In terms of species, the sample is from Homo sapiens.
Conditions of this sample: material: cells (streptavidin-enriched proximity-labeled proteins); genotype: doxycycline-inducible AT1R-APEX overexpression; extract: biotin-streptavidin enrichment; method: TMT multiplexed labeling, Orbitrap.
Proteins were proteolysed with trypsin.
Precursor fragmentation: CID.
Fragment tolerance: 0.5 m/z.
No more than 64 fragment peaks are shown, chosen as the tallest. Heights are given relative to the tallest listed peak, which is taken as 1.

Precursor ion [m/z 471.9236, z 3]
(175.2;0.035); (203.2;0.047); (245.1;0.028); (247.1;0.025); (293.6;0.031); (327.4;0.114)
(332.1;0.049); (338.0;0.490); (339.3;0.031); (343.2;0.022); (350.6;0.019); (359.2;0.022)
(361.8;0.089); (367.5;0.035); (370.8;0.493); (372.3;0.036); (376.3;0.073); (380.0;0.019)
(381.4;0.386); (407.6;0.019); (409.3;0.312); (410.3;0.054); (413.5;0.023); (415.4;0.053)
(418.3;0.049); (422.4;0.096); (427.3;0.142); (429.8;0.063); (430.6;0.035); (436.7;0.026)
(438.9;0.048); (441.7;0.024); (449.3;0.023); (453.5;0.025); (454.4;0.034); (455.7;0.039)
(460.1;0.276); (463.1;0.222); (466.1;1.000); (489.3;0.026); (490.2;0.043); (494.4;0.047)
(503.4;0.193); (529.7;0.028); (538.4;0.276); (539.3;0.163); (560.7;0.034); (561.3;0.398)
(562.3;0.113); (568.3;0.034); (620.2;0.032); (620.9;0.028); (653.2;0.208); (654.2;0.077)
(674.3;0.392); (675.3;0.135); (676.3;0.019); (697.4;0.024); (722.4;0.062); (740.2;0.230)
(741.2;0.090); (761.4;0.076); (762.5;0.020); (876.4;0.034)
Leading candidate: [TMT6plex]-IFALSDEAYR
Probability correct: 0.99
PTMs: a TMT 6/10/11-plex tag on the N-terminus
Elemental formula: C62[13C]4H101N14[15N]O19
Mass error: -0.9 ppm
Explained intensity: 73%
Protein match: Unconventional myosin-Ib (MYO1B, O43795)
Location: 84-93
Taxon: Homo sapiens
Stretches of unproven order: none
Interpreted peaks:
- 175.2: y1
- 327.4: y5^2
- 338.0: y2
- 343.2: b1
- 361.8: y6-H2O^2
- 370.8: y6^2
- 381.4: b5^2
- 409.3: y3
- 410.3: y3 iso1
- 427.3: y7^2
- 463.1: y8^2
- 466.1: precursor-H2O^3
- 490.2: b2
- 503.4: b7^2
- 561.3: b3
- 562.3: b3 iso1
- 653.2: y5
- 654.2: y5 iso1
- 674.3: b4
- 675.3: b4 iso1
- 740.2: y6
- 741.2: y6 iso1
- 761.4: b5
- 762.5: b5 iso1
- 876.4: b6